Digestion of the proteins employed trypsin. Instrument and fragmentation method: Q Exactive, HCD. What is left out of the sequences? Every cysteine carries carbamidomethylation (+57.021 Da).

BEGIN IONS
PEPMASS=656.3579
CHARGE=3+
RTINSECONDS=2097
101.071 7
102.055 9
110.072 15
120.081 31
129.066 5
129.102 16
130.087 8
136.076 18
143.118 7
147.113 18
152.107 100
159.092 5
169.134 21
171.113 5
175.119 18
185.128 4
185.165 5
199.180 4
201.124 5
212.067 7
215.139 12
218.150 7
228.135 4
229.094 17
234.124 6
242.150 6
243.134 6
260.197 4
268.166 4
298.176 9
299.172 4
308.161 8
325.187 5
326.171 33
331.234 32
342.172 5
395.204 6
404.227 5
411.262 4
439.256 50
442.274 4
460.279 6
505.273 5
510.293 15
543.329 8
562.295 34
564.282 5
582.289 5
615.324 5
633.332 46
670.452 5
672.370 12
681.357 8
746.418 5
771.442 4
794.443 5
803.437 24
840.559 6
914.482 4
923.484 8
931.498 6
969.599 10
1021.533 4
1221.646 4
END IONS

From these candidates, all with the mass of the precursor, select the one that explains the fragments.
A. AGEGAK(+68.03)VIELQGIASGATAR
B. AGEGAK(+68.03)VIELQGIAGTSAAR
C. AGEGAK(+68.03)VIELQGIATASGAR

Final answer: B, AGEGAK(+68.03)VIELQGIAGTSAAR. Number of matched b and y ions: 12 for A, 14 for B and 12 for C.

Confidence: 0.99
Peaks accounted for:
175.12 → y1
404.23 → y4
505.27 → y5
562.30 → y6
633.33 → y7
746.42 → y8
803.44 → y9
931.50 → y10
129.07 → b2
582.29 → b6
681.36 → b7
794.44 → b8
923.48 → b9
1221.65 → b12
615.32 → y7-H2O
308.16 → y7-H2O²⁺
564.28 → b6-H2O
101.07 → a2
242.15 → int. GIA
299.17 → int. LQG
325.19 → int. GAK(+68.03)
102.06 → immonium E